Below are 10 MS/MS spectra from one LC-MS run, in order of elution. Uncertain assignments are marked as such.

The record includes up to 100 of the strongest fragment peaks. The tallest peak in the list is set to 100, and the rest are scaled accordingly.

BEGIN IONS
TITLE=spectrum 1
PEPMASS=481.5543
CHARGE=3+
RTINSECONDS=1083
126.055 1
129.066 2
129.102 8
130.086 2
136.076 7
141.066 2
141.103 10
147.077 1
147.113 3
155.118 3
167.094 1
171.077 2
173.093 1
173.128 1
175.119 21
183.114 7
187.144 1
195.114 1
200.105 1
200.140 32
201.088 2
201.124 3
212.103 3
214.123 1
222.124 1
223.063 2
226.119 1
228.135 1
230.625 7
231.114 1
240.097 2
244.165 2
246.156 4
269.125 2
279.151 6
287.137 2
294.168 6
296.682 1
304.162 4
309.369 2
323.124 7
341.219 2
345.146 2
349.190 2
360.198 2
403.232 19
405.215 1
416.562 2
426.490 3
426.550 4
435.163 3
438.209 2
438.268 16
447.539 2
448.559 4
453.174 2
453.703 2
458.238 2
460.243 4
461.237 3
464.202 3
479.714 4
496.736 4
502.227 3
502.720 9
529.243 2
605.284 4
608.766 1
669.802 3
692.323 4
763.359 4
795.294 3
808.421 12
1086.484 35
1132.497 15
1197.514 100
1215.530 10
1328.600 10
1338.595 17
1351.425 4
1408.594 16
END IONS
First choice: NIEEH[Carbamidomethyl]ASSDVER, probability 60% or NIEE[Carbamidomethyl]HASSDVER, probability 10% or NIE[Carbamidomethyl]EHASSDVER, probability 5%
Measured neutral mass: 1441.641 Da
Identified fragments (best match):
| m/z | ion |
|---|---|
| 175.119 | y1 |
| 200.140 | a2 |
| 228.135 | b2 |
| 287.137 | y2-NH3 |
| 304.162 | y2 |
| 403.232 | y3 |
| 435.163 | internal-EEH[Carbamidomethyl]-H2O |
| 453.174 | internal-EEH[Carbamidomethyl] |
| 605.284 | y5 |
| 692.323 | y6 |
| 763.359 | y7 |
| 1086.484 | y9 |
| 1197.514 | y10-H2O |
| 1215.530 | y10 |
| 1328.600 | y11 |

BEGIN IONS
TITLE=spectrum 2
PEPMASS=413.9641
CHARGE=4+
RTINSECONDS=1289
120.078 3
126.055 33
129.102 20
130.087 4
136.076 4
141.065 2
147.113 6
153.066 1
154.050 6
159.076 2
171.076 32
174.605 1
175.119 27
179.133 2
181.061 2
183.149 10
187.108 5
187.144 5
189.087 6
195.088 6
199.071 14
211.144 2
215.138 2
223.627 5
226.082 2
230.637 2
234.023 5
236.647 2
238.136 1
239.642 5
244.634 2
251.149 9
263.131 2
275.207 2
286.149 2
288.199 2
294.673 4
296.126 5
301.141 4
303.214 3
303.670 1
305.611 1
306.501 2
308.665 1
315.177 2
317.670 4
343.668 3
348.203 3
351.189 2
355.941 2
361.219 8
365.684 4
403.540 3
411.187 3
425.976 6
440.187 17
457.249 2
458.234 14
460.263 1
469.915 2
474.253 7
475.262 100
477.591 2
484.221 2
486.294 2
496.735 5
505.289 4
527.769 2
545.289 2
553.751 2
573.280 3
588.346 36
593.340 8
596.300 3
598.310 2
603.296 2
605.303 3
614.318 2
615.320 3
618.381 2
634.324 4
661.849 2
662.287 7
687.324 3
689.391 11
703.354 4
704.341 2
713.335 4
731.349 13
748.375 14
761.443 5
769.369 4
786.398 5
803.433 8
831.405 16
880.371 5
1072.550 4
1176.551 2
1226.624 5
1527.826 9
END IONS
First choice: ESPLHGTQNTINK[Carboxymethyl]R, probability 75%
Measured neutral mass: 1651.827 Da
Identified fragments:
| m/z | ion |
|---|---|
| 141.065 | internal-GT-H2O |
| 159.076 | internal-GT |
| 175.119 | y1 |
| 183.149 | internal-PL-CO |
| 187.144 | internal-TI-CO |
| 189.087 | a2 |
| 195.088 | internal-HG |
| 199.071 | b2-H2O |
| 211.144 | internal-PL |
| 215.138 | internal-TI |
| 238.136 | y3 2+ |
| 251.149 | internal-LH |
| 294.673 | y4 2+ |
| 296.126 | b3-H2O |
| 348.203 | internal-PLH |
| 361.219 | y2 |
| 457.249 | y7-H2O 2+ |
| 458.234 | y3-NH3 |
| 475.262 | y3 |
| 545.289 | y9 2+ |
| 588.346 | y4 |
| 603.296 | b6-H2O |
| 605.303 | y10-NH3 2+ |
| 661.849 | y11-NH3 2+ |
| 689.391 | y5 |
| 704.341 | b7-H2O |
| 731.349 | b13-NH3 2+ |
| 786.398 | y6-NH3 |
| 803.433 | y6 |
| 1072.550 | y9-NH3 |
| 1226.624 | y10 |

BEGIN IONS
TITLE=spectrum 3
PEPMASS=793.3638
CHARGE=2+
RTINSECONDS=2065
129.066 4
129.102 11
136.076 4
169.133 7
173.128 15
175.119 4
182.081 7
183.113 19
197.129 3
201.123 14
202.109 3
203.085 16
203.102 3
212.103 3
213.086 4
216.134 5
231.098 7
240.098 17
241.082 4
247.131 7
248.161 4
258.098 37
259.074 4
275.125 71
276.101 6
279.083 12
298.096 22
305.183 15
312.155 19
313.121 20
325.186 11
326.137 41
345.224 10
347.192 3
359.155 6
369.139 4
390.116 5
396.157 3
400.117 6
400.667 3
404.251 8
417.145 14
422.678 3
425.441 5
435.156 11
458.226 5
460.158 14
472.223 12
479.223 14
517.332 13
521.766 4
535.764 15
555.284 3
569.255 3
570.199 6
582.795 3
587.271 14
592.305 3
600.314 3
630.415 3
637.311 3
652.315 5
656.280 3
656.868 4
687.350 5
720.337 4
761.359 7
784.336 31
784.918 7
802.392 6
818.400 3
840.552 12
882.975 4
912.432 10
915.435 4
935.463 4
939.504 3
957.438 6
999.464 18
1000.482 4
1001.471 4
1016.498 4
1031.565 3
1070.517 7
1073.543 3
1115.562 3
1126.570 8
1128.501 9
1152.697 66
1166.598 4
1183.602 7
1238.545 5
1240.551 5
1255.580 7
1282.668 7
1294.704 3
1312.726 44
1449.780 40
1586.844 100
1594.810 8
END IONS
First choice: VTEQESKPVQM[Oxidation]MY, probability 99%
Modifications: oxidation on M11; Chemical formula: C67H108N16O24S2; Monoisotopic mass: 1584.7164 Da; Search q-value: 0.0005; Source protein: Ovalbumin (SERPINB14, P01012); Position in protein: 201-213; Measured neutral mass: 1584.713 Da
Identified fragments:
| m/z | ion |
|---|---|
| 136.076 | immonium Y |
| 173.128 | a2 |
| 182.081 | y1 |
| 183.113 | b2-H2O |
| 201.123 | b2 |
| 312.155 | b3-H2O |
| 313.121 | y2 |
| 325.186 | internal-PVQ |
| 359.155 | internal-TEQ |
| 396.157 | y3-CH4SO |
| 458.226 | b4 |
| 460.158 | y3 |
| 472.223 | internal-PVQM[Oxidation] |
| 555.284 | b10-NH3 2+ |
| 569.255 | b5-H2O |
| 587.271 | b5 |
| 637.311 | b11 2+ |
| 656.280 | b6-H2O |
| 720.337 | y6-CH4SO |
| 784.336 | y6 |
| 802.392 | b7 |
| 912.432 | y7 |
| 935.463 | y8-CH4SO |
| 999.464 | y8 |
| 1126.570 | b10 |
| 1128.501 | y9 |
| 1238.545 | y10-H2O |
| 1255.580 | b11-H2O |

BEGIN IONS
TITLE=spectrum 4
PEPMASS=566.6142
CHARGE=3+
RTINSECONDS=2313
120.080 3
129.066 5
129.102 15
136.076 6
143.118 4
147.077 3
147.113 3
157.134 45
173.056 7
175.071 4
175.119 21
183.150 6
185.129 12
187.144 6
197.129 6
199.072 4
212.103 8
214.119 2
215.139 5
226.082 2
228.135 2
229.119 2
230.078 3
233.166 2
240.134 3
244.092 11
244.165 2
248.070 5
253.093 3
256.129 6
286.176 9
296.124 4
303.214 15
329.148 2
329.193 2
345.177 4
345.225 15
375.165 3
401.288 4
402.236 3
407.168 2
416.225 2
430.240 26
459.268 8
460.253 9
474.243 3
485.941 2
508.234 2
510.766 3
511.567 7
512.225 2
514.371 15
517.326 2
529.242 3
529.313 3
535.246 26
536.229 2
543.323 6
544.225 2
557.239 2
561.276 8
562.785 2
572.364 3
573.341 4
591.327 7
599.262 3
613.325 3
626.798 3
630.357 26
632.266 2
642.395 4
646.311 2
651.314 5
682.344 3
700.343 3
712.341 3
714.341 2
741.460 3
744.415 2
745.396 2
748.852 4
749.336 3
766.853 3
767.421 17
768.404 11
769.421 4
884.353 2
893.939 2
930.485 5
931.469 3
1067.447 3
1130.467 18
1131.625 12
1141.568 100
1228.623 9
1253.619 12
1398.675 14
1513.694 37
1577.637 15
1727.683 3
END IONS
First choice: ALN[Deamidated]GAEPNYHSLPSAR, probability 95%
Modifications: deamidation on N3; Chemical formula: C73H112N22O25; Monoisotopic mass: 1696.8169 Da; Measured neutral mass: 1696.821 Da
Identified fragments:
| m/z | ion |
|---|---|
| 129.066 | internal-GA |
| 136.076 | immonium Y |
| 157.134 | a2 |
| 173.056 | internal-N[Deamidated]G |
| 175.119 | y1 |
| 185.129 | b2 |
| 212.103 | internal-PN |
| 229.119 | internal-LN[Deamidated] |
| 244.092 | internal-N[Deamidated]GA |
| 256.129 | internal-PSA |
| 375.165 | internal-PNY |
| 430.240 | y4 |
| 512.225 | internal-PNYH |
| 543.323 | y5 |
| 562.785 | y10-NH3 2+ |
| 613.325 | y6-NH3 |
| 626.798 | y11-H2O 2+ |
| 630.357 | y6 |
| 712.341 | internal-PNYHSL |
| 748.852 | y14-NH3 2+ |
| 767.421 | y7 |
| 930.485 | y8 |
| 1141.568 | y10 |
| 1398.675 | y13 |
| 1513.694 | y14 |

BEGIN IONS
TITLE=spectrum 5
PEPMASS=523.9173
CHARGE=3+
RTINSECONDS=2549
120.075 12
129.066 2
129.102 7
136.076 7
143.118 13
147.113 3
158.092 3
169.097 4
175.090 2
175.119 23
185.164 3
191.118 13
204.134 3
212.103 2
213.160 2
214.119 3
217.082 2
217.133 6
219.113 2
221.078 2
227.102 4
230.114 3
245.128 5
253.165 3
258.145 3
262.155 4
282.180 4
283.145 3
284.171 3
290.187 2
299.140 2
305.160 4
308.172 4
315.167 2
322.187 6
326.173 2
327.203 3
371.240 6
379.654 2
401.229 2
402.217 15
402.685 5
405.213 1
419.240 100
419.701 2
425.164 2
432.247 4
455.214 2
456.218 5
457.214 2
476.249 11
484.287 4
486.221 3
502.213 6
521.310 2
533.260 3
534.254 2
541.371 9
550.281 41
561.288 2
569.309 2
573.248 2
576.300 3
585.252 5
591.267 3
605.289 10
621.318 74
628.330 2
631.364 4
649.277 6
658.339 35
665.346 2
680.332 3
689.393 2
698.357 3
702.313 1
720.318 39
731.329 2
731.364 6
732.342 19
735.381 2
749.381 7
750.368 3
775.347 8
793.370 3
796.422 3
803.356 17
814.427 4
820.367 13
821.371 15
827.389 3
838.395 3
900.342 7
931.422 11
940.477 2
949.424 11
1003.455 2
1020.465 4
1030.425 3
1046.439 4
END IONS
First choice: AFK[Methyl]DEDTQAMPFR, probability 60% or AFKD[Methyl]EDTQAMPFR, probability 25%
Source protein: Ovalbumin (SERPINB14, P01012); Position in protein: 188-200; Measured neutral mass: 1568.730 Da
Identified fragments (best match):
| m/z | ion |
|---|---|
| 158.092 | y1-NH3 |
| 175.119 | y1 |
| 191.118 | a2 |
| 217.082 | internal-DT |
| 217.133 | internal-PF-CO |
| 219.113 | b2 |
| 230.114 | b4-NH3 2+ |
| 245.128 | internal-PF |
| 258.145 | internal-K[Methyl]D |
| 290.187 | internal-FK[Methyl] |
| 305.160 | y2-NH3 |
| 322.187 | y2 |
| 401.229 | y3-H2O |
| 402.217 | y3-NH3 |
| 405.213 | internal-FK[Methyl]D |
| 419.240 | y3 |
| 476.249 | b4 |
| 502.213 | internal-K[Methyl]DED |
| 533.260 | y4-NH3 |
| 534.254 | internal-FK[Methyl]DE |
| 550.281 | y4 |
| 605.289 | b5 |
| 621.318 | y5 |
| 702.313 | b6-H2O |
| 720.318 | b6 |
| 732.342 | y6-NH3 |
| 749.381 | y6 |
| 793.370 | a7 |
| 803.356 | b7-H2O |
| 821.371 | b7 |
| 931.422 | b8-H2O |
| 949.424 | b8 |
| 1020.465 | b9 |

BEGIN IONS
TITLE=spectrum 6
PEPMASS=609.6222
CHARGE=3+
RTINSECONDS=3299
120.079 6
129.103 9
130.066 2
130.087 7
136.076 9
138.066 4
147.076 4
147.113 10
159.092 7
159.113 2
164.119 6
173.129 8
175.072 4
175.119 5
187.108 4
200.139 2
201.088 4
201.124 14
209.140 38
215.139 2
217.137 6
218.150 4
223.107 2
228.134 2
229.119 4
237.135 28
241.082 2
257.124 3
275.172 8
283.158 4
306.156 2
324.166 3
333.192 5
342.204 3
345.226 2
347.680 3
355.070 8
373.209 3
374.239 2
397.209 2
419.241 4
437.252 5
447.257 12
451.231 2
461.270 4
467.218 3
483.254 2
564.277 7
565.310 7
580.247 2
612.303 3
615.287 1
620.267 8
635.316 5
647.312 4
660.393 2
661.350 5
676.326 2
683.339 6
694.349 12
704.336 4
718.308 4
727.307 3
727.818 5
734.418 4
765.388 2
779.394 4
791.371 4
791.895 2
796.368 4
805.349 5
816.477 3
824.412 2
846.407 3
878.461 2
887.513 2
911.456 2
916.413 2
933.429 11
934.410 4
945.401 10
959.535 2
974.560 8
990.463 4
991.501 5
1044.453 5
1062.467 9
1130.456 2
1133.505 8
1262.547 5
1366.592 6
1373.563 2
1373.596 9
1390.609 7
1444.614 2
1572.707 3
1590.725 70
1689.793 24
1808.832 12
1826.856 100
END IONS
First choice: HVSIQEAESYAESVGAK + a sodium ion in place of a proton (+21.982 Da) (site open), probability 90%
Measured neutral mass: 1825.845 Da
Identified fragments:
| m/z | ion |
|---|---|
| 129.103 | y1-H2O |
| 130.087 | y1-NH3 |
| 136.076 | immonium Y |
| 147.113 | y1 |
| 159.113 | internal-VS-CO |
| 187.108 | internal-VS |
| 200.139 | y2-H2O |
| 201.088 | internal-EA |
| 201.124 | y2-NH3 |
| 209.140 | a2 |
| 218.150 | y2 |
| 228.134 | internal-VGA |
| 237.135 | b2 |
| 275.172 | y3 |
| 283.158 | b5 2+ |
| 306.156 | b3-H2O |
| 324.166 | b3 |
| 347.680 | b6 2+ |
| 374.239 | y4 |
| 419.241 | b4-H2O |
| 437.252 | b4 |
| 461.270 | y5 |
| 467.218 | y9 2+ |
| 565.310 | b5 |
| 612.303 | y6 |
| 683.339 | y7 |
| 694.349 | b6 |
| 718.308 | b13-H2O 2+ |
| 727.307 | b13 2+ |
| 765.388 | b7 |
| 805.349 | b15 2+ |
| 846.407 | y8 |
| 916.413 | y9-NH3 |
| 933.429 | y9 |
| 1044.453 | y10-H2O |
| 1062.467 | y10 |
| 1133.505 | y11 |
| 1262.547 | y12 |
| 1366.592 | b12 |
| 1373.596 | y13-NH3 |
| 1390.609 | y13 |
| 1572.707 | y15-H2O |
| 1590.725 | y15 |
| 1689.793 | y16 |
| 1826.856 | precursor |

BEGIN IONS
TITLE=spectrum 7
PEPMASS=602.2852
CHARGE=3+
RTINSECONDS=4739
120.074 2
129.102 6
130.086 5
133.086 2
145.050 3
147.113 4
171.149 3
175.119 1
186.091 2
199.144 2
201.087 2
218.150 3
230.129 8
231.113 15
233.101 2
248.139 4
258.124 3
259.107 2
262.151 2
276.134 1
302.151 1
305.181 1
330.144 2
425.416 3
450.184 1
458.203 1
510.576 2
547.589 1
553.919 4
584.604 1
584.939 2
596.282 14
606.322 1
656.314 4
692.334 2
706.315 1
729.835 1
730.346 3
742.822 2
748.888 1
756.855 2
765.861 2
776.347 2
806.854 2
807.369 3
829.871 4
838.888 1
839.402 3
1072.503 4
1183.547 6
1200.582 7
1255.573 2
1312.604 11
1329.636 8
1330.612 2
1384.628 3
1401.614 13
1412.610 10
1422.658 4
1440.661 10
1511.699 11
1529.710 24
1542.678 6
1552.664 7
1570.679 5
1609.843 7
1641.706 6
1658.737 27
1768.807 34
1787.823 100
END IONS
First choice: QFAEENGLLFLEASAK, carrying a calcium ion in place of two protons (+37.947 Da) at an undetermined site, probability 40%
Measured neutral mass: 1803.834 Da
Identified fragments:
| m/z | ion |
|---|---|
| 129.102 | y1-H2O |
| 130.086 | y1-NH3 |
| 147.113 | y1 |
| 218.150 | y2 |
| 248.139 | a2 |
| 258.124 | b2-H2O |
| 259.107 | b2-NH3 |
| 276.134 | b2 |
| 305.181 | y3 |
| 330.144 | b3-NH3 |
| 458.203 | b4-H2O |
| 510.576 | y14 3+ |
| 596.282 | precursor-H2O 3+ |
| 656.314 | y12-H2O 2+ |
| 729.835 | y13 2+ |
| 756.855 | y14-NH3 2+ |
| 838.888 | y15 2+ |
| 1312.604 | y12-NH3 |
| 1329.636 | y12 |
| 1412.610 | b12-NH3 |
| 1440.661 | y13-H2O |
| 1511.699 | y14-H2O |
| 1529.710 | y14 |
| 1570.679 | b14-NH3 |
| 1641.706 | b15-NH3 |
| 1658.737 | b15 |

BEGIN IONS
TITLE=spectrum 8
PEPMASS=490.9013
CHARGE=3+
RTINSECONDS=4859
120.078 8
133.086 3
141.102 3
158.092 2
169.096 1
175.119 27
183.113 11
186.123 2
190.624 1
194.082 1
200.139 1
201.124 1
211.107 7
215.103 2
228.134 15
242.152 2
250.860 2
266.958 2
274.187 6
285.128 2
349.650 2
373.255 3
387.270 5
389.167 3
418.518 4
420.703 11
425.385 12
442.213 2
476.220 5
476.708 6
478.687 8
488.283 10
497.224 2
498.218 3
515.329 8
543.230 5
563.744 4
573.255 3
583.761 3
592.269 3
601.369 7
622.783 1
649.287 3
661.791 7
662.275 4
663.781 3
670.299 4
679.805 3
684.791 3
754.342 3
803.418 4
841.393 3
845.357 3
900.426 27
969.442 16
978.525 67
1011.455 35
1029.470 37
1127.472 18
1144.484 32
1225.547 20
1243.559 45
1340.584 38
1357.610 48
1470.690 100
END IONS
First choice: LNVDEAFEQLVR and a calcium ion in place of two protons (+37.947 Da), position not fixed by the fragments, probability 90%
Measured neutral mass: 1469.682 Da
Identified fragments:
| m/z | ion |
|---|---|
| 120.078 | immonium F |
| 158.092 | y1-NH3 |
| 175.119 | y1 |
| 200.139 | a2 |
| 211.107 | b2-NH3 |
| 215.103 | internal-VD |
| 228.134 | b2 |
| 242.152 | internal-QL |
| 274.187 | y2 |
| 387.270 | y3 |
| 515.329 | y4 |
| 563.744 | y9-H2O 2+ |
| 670.299 | y11-H2O 2+ |
| 900.426 | y7 |
| 1011.455 | y8-H2O |
| 1029.470 | y8 |
| 1127.472 | y9-NH3 |
| 1144.484 | y9 |
| 1225.547 | y10-H2O |
| 1243.559 | y10 |
| 1340.584 | y11-NH3 |
| 1357.610 | y11 |
| 1470.690 | precursor |

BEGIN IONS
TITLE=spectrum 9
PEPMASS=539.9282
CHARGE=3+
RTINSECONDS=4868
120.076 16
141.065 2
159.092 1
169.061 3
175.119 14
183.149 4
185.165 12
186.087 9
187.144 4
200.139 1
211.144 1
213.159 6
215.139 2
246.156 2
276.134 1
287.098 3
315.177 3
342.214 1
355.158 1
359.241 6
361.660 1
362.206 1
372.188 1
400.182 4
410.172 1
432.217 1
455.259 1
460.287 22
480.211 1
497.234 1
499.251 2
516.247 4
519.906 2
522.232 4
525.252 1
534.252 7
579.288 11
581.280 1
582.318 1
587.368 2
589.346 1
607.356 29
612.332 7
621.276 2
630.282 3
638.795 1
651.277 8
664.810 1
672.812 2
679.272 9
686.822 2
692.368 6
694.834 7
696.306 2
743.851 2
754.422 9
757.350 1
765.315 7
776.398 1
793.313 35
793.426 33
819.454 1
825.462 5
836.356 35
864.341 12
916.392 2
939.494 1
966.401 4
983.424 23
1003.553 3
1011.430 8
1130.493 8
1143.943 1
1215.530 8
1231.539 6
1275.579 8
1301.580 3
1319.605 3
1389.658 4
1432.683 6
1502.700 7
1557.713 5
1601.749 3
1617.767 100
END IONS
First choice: ANINVENAFFTLAR and a calcium ion in place of two protons (+37.947 Da), position not fixed by the fragments, probability 90%
Measured neutral mass: 1616.763 Da
Identified fragments:
| m/z | ion |
|---|---|
| 169.061 | b2-NH3 |
| 175.119 | y1 |
| 186.087 | b2 |
| 246.156 | y2 |
| 342.214 | y3-NH3 |
| 359.241 | y3 |
| 362.206 | internal-FTL |
| 460.287 | y4 |
| 516.247 | y13 3+ |
| 534.252 | precursor-NH3 3+ |
| 589.346 | y5-H2O |
| 607.356 | y5 |
| 651.277 | a6 |
| 679.272 | b6 |
| 754.422 | y6 |
| 765.315 | a7 |
| 793.313 | b7 |
| 825.462 | y7 |
| 939.494 | y8 |
| 1319.605 | y11 |
| 1432.683 | y12 |
| 1617.767 | precursor |

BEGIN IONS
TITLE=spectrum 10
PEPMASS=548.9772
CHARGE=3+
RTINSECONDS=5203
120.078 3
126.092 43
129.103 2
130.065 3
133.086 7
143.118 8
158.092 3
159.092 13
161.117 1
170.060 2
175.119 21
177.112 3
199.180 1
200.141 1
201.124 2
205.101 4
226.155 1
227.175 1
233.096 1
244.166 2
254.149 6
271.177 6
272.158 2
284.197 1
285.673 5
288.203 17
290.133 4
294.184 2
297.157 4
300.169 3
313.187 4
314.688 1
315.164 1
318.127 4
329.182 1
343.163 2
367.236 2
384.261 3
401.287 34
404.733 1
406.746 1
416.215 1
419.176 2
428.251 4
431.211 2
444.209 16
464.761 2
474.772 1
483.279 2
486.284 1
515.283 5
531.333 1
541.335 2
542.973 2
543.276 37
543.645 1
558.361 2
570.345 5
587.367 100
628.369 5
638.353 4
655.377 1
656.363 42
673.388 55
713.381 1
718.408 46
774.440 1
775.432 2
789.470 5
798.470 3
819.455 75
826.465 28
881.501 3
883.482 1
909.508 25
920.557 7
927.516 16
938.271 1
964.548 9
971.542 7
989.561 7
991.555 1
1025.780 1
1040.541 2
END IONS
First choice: NGKEVLK[Carbamidomethyl]TMWLLR, probability 55% or NGKE[Carbamidomethyl]VLKTMWLLR, probability 20%
Measured neutral mass: 1643.910 Da
Identified fragments (best match):
| m/z | ion |
|---|---|
| 158.092 | y1-NH3 |
| 159.092 | immonium W |
| 175.119 | y1 |
| 199.180 | internal-LL-CO |
| 205.101 | internal-TM-CO |
| 227.175 | internal-LL |
| 233.096 | internal-TM |
| 271.177 | y2-NH3 |
| 285.673 | y4-NH3 2+ |
| 288.203 | y2 |
| 290.133 | internal-MW-CO |
| 294.184 | y4 2+ |
| 297.157 | internal-GKE-H2O |
| 300.169 | b3 |
| 315.164 | internal-GKE |
| 318.127 | internal-MW |
| 384.261 | y3-NH3 |
| 401.287 | y3 |
| 404.733 | b7-H2O 2+ |
| 419.176 | internal-TMW |
| 431.211 | internal-MWL |
| 542.973 | precursor-H2O 3+ |
| 570.345 | y4-NH3 |
| 587.367 | y4 |
| 673.388 | y10 2+ |
| 718.408 | y5 |
| 819.455 | y6 |
| 909.508 | b8-H2O |

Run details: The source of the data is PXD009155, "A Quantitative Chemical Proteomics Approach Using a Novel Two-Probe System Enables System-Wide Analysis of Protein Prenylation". Organisms in this study: Homo sapiens and Mus musculus. Proteins were digested with trypsin. Instrument = Q Exactive.